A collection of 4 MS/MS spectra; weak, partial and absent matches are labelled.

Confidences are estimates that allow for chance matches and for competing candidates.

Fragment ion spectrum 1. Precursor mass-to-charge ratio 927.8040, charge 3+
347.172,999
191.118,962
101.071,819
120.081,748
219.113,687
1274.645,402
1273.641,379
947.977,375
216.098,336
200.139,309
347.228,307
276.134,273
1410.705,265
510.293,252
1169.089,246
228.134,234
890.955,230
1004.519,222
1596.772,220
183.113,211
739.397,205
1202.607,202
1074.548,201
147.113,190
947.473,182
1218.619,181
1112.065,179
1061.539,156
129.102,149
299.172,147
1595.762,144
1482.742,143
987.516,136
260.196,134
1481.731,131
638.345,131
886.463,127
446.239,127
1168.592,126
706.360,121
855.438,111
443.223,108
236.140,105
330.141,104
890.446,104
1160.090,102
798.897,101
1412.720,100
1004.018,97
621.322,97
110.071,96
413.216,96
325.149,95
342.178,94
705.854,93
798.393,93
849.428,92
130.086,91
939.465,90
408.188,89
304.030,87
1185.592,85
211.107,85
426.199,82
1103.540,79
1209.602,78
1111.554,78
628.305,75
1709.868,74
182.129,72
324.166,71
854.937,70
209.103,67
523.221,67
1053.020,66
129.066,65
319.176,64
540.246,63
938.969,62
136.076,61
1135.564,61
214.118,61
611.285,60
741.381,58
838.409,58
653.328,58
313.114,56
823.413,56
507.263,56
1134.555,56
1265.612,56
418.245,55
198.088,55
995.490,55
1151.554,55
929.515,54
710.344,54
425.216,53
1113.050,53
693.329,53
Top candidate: AFQVNTNINALNAHAQSTFTQYSLK
Assignment confidence: 99%
Other contenders: none close
Mods: none
Matched peaks:
101.071,immonium Q
110.071,immonium H
120.081,immonium F
129.102,y1-H2O
130.086,y1-NH3
136.076,immonium Y
147.113,y1
191.118,a2
198.088,int(NT-H2O)
200.139,int(QV-CO)
209.103,int(AH)
214.118,int(VN)
216.098,int(NT)
219.113,b2
228.134,int(QV)
260.196,y2
276.134,int(FQ)
299.172,int(INA)
319.176,a3
330.141,b3-NH3
342.178,int(QVN)
347.172,b3
347.228,y3
413.216,int(NINA)
418.245,a4
443.223,int(QVNT)
446.239,b4
510.293,y4
540.246,int(FTQY)
621.322,y5-NH3
638.345,y5
705.854,y12^2
706.360,y12^2 isotope
739.397,y6
741.381,y13^2
798.393,y14^2
798.897,y14^2 isotope
854.937,y15^2
855.438,y15^2 isotope
886.463,y7
890.446,y16^2
938.969,y17-NH3^2
939.465,b18-H2O^2
947.473,y17^2
947.977,y17^2 isotope
987.516,y8
995.490,y18-NH3^2
1004.018,y18^2
1004.519,y18^2 isotope
1074.548,y9
1111.554,y20^2
1112.065,y20^2 isotope
1168.592,y21^2
1169.089,y21^2 isotope
1185.592,y10-NH3
1202.607,y10
1209.602,y22-NH3^2
1273.641,y11
1274.645,y11 isotope
1410.705,y12
1481.731,y13
1482.742,y13 isotope
1595.762,y14
1596.772,y14 isotope

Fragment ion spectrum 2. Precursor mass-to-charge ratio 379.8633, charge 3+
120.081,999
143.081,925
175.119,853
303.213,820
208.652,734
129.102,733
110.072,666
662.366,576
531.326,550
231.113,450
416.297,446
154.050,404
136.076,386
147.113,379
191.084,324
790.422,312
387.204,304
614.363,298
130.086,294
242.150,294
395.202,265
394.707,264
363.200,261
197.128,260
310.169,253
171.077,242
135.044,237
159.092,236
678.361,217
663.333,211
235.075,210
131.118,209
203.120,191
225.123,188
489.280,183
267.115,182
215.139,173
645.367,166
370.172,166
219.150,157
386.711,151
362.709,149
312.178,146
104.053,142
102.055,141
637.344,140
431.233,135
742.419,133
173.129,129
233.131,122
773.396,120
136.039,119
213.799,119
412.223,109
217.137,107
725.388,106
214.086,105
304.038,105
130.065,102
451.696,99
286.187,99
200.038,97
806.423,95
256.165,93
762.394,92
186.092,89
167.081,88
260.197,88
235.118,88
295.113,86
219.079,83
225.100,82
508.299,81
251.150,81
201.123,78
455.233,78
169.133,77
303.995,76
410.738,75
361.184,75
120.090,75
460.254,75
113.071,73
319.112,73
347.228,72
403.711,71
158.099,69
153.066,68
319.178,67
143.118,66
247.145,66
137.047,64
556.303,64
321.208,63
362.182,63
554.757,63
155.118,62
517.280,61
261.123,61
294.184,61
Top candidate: SM(ox)IQMDIKR
Assignment confidence: 55%
Other contenders: SMIQM(ox)DIKR (confidence 45%)
Matched peaks (first sequence):
104.053,immonium M
171.077,b2-CH4SO
175.119,y1
208.652,y3^2
235.075,b2
286.187,y2-NH3
303.213,y2
386.711,y6-H2O^2
387.204,y6-NH3^2
416.297,y3
531.326,y4
662.366,y5
773.396,y6-NH3
790.422,y6

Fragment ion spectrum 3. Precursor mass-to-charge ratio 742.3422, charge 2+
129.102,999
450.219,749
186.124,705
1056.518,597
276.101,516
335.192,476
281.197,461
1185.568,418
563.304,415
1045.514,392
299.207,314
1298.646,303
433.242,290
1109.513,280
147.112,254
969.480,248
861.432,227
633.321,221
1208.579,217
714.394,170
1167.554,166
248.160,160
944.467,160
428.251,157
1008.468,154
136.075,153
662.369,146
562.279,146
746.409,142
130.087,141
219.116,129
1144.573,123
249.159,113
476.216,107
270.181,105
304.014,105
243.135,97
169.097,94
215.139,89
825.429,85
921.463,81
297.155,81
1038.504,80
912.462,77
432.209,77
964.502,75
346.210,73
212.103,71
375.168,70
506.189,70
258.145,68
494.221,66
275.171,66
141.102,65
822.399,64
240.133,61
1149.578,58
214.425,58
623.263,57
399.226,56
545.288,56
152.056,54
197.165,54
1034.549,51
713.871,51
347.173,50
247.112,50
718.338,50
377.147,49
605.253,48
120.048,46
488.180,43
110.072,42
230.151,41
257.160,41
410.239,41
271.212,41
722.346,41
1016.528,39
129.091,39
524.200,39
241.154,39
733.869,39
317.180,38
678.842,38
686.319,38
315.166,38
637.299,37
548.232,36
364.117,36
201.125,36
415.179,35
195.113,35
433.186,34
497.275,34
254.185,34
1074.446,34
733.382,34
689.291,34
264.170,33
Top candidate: GAM(ox)VTM(ox)DIAESAQK
Assignment confidence: 99%
Other contenders: none close
Mods: oxidation on M3 and oxidation on M6
Matched peaks:
129.102,y1-H2O
130.087,y1-NH3
147.112,y1
212.103,b3-CH4SO
257.160,y2-H2O
258.145,y2-NH3
275.171,y2
276.101,b3
346.210,y3
347.173,a4
364.117,int(TM(ox)D)
375.168,b4
433.242,y4
476.216,b5
562.279,y5
623.263,b6
633.321,y6
746.409,y7
861.432,y8
944.467,y9-CH4SO
1008.468,y9
1045.514,y10-CH4SO
1109.513,y10
1208.579,y11

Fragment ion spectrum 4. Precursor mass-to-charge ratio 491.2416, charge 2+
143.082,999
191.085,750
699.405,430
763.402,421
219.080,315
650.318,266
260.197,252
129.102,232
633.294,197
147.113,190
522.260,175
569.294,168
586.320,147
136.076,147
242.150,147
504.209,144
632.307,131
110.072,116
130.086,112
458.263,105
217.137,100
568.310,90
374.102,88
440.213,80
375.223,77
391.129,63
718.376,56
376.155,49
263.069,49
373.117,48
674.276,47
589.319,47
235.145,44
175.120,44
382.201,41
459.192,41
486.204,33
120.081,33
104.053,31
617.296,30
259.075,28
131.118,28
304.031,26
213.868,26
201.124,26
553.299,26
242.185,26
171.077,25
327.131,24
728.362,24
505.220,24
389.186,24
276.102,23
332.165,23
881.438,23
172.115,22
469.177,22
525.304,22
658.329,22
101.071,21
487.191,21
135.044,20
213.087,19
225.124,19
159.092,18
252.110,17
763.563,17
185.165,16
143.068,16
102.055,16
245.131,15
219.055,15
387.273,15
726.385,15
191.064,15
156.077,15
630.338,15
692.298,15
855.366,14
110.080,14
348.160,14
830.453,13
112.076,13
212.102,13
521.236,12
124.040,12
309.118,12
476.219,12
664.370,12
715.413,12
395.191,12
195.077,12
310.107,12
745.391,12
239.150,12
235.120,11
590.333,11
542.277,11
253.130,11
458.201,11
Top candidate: SMIQM(ox)DIK
Assignment confidence: 99%
Other contenders: none close
Mods: oxidation on M5
Matched peaks:
101.071,immonium Q
104.053,immonium M
129.102,y1-H2O
130.086,y1-NH3
147.113,y1
191.085,a2
219.080,b2
242.185,y2-H2O
260.197,y2
332.165,b3
375.223,y3
376.155,int(M(ox)DI)
382.201,y6^2
389.186,int(IQM(ox))
391.129,int(QM(ox)D)
458.263,y4-CH4SO
504.209,int(IQM(ox)D)
522.260,y4
586.320,y5-CH4SO
632.307,y5-H2O
633.294,y5-NH3
650.318,y5
699.405,y6-CH4SO
745.391,y6-H2O
763.402,y6

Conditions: The specimen is from Helicobacter cinaedi CCUG 18818 = ATCC BAA-847. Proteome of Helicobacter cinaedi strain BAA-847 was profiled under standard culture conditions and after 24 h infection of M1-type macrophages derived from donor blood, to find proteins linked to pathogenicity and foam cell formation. Sample conditions: strain: ATCC BAA-847. The digest was prepared with trypsin. Instrument | Q Exactive HF.